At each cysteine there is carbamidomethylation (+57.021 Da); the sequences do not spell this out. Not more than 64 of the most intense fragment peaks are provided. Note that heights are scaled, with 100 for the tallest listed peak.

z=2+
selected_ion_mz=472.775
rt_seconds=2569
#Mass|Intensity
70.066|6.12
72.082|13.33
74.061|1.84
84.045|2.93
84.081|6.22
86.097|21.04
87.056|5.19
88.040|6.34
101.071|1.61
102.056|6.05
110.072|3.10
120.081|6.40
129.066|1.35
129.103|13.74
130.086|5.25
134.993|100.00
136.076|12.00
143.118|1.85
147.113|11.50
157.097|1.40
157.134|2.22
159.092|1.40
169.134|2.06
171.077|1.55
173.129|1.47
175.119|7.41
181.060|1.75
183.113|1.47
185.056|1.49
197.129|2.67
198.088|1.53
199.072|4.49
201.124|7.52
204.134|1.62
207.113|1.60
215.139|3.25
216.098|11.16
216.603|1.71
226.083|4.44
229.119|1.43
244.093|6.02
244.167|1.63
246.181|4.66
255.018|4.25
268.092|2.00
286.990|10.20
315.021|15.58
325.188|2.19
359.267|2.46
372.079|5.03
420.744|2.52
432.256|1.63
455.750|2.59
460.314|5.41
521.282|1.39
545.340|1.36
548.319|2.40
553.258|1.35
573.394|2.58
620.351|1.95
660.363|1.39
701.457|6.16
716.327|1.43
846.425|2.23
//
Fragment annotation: 147.11 = y1 +K, 246.18 = y2 +V, 359.27 = y3 +L, 460.31 = y4 +T, 573.39 = y5 +L, 701.46 = y7 +GA, 244.09 = b2 +NE, 129.10 = y1-H2O, 130.09 = y1-NH3, 226.08 = b2-H2O, 87.06 = a1, 216.10 = a2, 72.08 = V immonium, 74.06 = T immonium, 84.05 = E-H2O immonium, 84.08 = K-NH3 immonium, 86.10 = L/I immonium, 102.06 = E immonium
Plausible peptides: {"NEGALTLVK": "99%"}
Modifications: none | Calculated monoisotopic mass: 943.5338 Da | Share of listed intensity explained: 34% | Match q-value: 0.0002 | From protein: Dihydroorotase, mitochondrial (Esi_0021_0103, D7FQY0) | Organism: Ectocarpus siliculosus | Neutral mass: 943.535 Da | Order not fixed by the main ion series: N1-E2, G3-A4

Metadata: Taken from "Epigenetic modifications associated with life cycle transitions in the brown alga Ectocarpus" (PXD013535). The sample was prepared from Ectocarpus siliculosus. Recorded for this sample: strain: Ec32; material: histones from isolated nuclei; extract: acid-extracted histones, SDS-PAGE gel band, protease digest. The proteins underwent trypsin digestion. Fragmentation was carried out by HCD, with Q Exactive HF-X as the instrument.